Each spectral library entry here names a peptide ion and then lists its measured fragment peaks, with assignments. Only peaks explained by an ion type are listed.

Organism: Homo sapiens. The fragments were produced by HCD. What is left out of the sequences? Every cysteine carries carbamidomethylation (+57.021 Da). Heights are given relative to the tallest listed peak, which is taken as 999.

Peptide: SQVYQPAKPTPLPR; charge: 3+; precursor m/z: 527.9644
101.071  197 <imm(Q)>,
136.076  773 <imm(Y)>,
141.102  123 <internal PA-CO>,
158.093  83 <y1-NH3>,
169.097  135 <internal PA>,
171.113  35 <internal PT-CO>,
175.119  128 <y1>,
181.097  227 <internal PT-H2O>,
183.149  60 <internal PL-CO>,
199.072  107 <b2-NH3>,
199.107  51 <internal PT>,
200.140  205 <internal AK>,
211.143  41 <internal PL>,
216.098  719 <b2>,
226.155  37 <internal KP>,
235.144  168 <internal VY-CO>,
255.145  193 <y2-NH3>,
263.139  91 <internal VY>,
272.171  84 <y2>,
292.129  143 <internal YQ>,
297.192  166 <internal PAK>,
298.140  43 <b3-NH3>,
315.167  76 <b3>,
391.196  50 <internal QVY>,
404.757  75 <y7^2+>,
482.309  227 <y4>,
488.801  112 <y9^2+>,
543.824  132 <y10-H2O^2+>,
544.324  151 <y10-H2O^2+ isotope>,
583.357  46 <y5>,
662.399  140 <y6-H2O>,
680.408  999 <y6>,
808.502  102 <y7>,
879.540  105 <y8>,
976.594  570 <y9>
Probability: 0.99

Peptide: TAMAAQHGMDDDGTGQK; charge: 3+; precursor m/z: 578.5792
101.071  236 <imm(Q)>,
104.053  267 <imm(M)>,
110.072  180 <imm(H)>,
129.102  148 <y1-H2O>,
130.087  50 <y1-NH3>,
145.097  999 <a2>,
147.113  123 <y1>,
173.092  540 <b2>,
175.090  97 <internal AM-CO>,
200.103  30 <internal AQ>,
203.085  115 <internal AM>,
258.145  28 <y2-NH3>,
274.122  55 <internal AMA>,
304.133  46 <b3>,
332.193  59 <y3>,
337.162  33 <internal AQH>,
402.181  29 <internal MAAQ>,
408.199  40 <internal AAQH>,
433.245  43 <y4>,
490.262  107 <y5>,
580.735  211 <y11^2+>,
605.289  64 <y6>,
635.760  47 <y12-H2O^2+>,
636.253  101 <y12-NH3^2+>,
680.284  172 <y13^2+>,
706.797  31 <y14-H2O^2+>,
707.291  39 <y14-NH3^2+>,
715.802  363 <y14^2+>,
720.317  54 <y7>,
772.317  36 <y15-H2O^2+>,
772.815  62 <y15-NH3^2+>,
781.323  448 <y15^2+>,
816.841  110 <y16^2+>,
835.342  76 <y8>,
966.383  50 <y9>,
1023.406  289 <y10>,
1160.464  173 <y11>
Probability: 0.99

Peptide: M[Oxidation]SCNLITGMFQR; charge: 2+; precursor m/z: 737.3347
101.071  32 <imm(Q)>,
120.081  249 <imm(F)>,
133.043  137 <imm(C(cam))>,
171.076  63 <b2-CH4SO>,
175.118  210 <y1>,
207.079  137 <a2>,
235.074  191 <b2>,
248.070  28 <internal SC>,
275.080  144 <internal CN>,
286.152  61 <y2-NH3>,
303.176  95 <y2>,
331.106  74 <b3-CH4SO>,
388.164  101 <internal CNL>,
395.104  187 <b3>,
450.245  130 <y3>,
509.148  108 <b4>,
558.230  88 <b5-CH4SO>,
581.284  62 <y4>,
622.225  224 <b5>,
638.307  353 <y5>,
722.336  29 <y6-NH3>,
739.354  999 <y6>,
835.416  32 <y7-NH3>,
852.437  626 <y7>,
965.518  215 <y8>,
1079.557  206 <y9>,
1239.592  107 <y10>,
1326.615  63 <y11>
Probability: 0.99